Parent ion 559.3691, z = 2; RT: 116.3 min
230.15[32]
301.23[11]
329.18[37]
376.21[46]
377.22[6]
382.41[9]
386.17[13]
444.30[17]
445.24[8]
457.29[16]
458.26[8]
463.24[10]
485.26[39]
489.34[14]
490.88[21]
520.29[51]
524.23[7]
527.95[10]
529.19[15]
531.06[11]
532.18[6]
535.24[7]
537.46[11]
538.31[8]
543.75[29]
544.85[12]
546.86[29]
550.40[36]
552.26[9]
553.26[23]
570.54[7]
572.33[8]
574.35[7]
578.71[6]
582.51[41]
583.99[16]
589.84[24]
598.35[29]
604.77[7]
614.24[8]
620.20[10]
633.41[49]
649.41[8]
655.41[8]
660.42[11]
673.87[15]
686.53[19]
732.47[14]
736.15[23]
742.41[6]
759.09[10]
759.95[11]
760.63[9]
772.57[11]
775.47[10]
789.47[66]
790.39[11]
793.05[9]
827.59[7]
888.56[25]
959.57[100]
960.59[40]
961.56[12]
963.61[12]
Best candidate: (tmt)-VGVLGSK(tmt) (0.99)
Monoisotopic mass: 1116.7272 Da; Precursor mass error: -3.2 ppm; Cleavages seen: 6 of 6; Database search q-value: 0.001; Source protein: N(G),N(G)-dimethylarginine dimethylaminohydrolase 1 (Ddah1, O08557); Residues: 51-57; Precursor neutral mass: 1116.724 Da; Peptide ends: one end was not made by the enzyme
Peak labels: y1 at 376.21; y2 at 463.24; y3 at 520.29; y4 at 633.41; y5 at 732.47; y6 at 789.47; b1 at 329.18; b2 at 386.17; b3 at 485.26; b4 at 598.35; b5 at 655.41; b6 at 742.41; a1 at 301.23; a3 at 457.29; p-H2O 2+ at 550.40; y1 isotope at 377.22; y6 isotope at 790.39

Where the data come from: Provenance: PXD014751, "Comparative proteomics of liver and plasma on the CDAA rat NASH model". Species of origin: Rattus norvegicus. Experimental condition: strain: Han Wistar (RjHan:WI); time: 12 weeks on diet; diet: CDAA and CSAA animals mixed in one TMT plex. Proteins were subjected to digestion with trypsin. The instrument was Orbitrap Fusion Lumos, and the fragmentation method was CID. The fragment scans are low resolution (about ±0.5 m/z).